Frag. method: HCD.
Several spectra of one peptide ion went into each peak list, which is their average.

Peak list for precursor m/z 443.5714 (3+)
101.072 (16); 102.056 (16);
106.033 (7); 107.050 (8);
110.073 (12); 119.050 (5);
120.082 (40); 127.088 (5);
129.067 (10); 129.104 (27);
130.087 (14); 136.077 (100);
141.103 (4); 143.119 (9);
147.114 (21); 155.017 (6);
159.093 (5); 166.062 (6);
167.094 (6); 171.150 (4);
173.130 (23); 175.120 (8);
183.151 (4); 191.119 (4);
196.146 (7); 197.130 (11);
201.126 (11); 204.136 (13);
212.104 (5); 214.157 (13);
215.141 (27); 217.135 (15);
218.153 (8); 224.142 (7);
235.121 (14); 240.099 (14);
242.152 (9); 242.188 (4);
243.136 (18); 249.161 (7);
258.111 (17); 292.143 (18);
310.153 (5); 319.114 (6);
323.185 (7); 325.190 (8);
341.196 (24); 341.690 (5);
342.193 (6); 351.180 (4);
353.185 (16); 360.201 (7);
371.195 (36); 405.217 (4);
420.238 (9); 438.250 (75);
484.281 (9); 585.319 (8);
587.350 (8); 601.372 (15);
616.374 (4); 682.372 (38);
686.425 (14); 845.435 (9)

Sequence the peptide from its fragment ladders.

The 3+ precursor at m/z 443.5714 corresponds to a neutral mass of 1327.692 Da.

y ladder as read from the C-terminus, with water plus a proton (19.018) as the base:
y1 147.114: +128.096 = K
y? 341.196: +194.082 = a gap (could be G + H, in either order)
y? 438.250: +97.054 = P
y? 585.319: +147.069 = F
y? 682.372: +97.053 = P
y? 845.435: +163.063 = Y
Step from the final y ion to the whole peptide (MH+): 483.26 = an unassigned stretch

b-ion series, N-terminus onward, starting at 1.007 (a proton):
b2 243.136: +242.129 = a gap (could be E + L/I, or K + N, in either order)
b3 371.195: +128.059 = Q
b4 484.281: +113.086 = L/I

So far the sequence reads {242.129}QLYPFP{194.082}K, with masses in place of the unread parts. L stands for leucine or isoleucine, which have the same mass.

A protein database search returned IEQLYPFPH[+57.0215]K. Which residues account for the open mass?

242.129: IE, 242.127 by calculation
194.082: H[+57.0215], 194.080 by calculation
Total: 1327.692 Da calculated, 1327.692 Da from the precursor.

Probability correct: 99%
Explained peaks:
- y(1), 147.114
- y(2), 341.196
- y(3), 438.250
- y(4), 585.319
- y(5), 682.372
- y(5)^2, 341.690
- y(6), 845.435
- b(2), 243.136
- b(3), 371.195
- b(4), 484.281
- y(1)-H2O, 129.104
- y(1)-NH3, 130.087
- y(2)-H2O, 323.185
- y(3)-H2O, 420.238
- b(3)-H2O, 353.185
- a(2), 215.141
- QL-CO internal, 214.157
- EQ-H2O internal, 240.099
- QL internal, 242.152
- EQ internal, 258.111
- PH[+57.0215] internal, 292.143
- QLY internal, 405.217
- Imm-Q, 101.072
- Imm-E, 102.056
- Imm-H, 110.073
- Imm-F, 120.082
- Imm-Y, 136.077
- y(2) M+1, 342.193